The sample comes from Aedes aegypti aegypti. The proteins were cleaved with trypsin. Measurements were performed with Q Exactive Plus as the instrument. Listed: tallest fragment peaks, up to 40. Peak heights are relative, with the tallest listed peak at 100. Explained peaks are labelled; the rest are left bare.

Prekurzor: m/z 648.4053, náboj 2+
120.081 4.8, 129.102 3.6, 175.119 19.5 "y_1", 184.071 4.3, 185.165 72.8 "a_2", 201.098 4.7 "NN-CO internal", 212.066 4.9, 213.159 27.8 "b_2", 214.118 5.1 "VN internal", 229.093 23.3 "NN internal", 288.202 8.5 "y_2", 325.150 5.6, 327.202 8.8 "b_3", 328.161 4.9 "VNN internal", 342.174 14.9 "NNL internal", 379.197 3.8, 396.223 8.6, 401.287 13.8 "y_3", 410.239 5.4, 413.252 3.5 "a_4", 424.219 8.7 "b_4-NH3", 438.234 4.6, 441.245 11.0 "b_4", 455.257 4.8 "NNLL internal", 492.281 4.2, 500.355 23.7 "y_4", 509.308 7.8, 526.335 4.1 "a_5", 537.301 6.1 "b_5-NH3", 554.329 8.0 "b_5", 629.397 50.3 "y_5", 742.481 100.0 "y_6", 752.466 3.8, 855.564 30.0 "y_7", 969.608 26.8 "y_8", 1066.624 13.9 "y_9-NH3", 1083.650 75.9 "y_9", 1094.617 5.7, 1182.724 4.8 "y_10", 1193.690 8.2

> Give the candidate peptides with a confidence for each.
LVNNLLEVLIR (prob. 99%)

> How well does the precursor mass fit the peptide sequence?
Calculation gives m/z 648.4059, hence an error of -0.9 ppm.

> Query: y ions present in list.
y1, y2, y3, y4, y5, y6, y7, y8, y9 and y10.

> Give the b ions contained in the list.
b2, b3, b4 and b5.

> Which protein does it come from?
AAEL006542-PA (AaeL_AAEL006542, A0A1S4FDY4), residues 443 to 453.